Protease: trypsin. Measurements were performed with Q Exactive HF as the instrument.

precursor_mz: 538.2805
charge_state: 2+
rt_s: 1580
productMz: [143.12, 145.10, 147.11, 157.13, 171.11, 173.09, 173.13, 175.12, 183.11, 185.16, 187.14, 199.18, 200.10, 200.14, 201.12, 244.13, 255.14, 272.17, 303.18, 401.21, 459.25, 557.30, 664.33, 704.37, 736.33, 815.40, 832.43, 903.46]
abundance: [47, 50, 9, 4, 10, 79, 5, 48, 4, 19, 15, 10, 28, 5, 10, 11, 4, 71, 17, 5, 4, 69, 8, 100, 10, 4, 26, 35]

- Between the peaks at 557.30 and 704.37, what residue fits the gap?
  A gap of 147.07 fits phenylalanine (F), residue mass 147.07.

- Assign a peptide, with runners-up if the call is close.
  TAAQFGVEPR
Probability correct: 99%

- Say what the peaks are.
  145.10 a2
173.09 b2
175.12 y1
200.10 internal-AQ
244.13 b3
255.14 y2-NH3
272.17 y2
401.21 y3
557.30 y5
704.37 y6
815.40 y7-NH3
832.43 y7
903.46 y8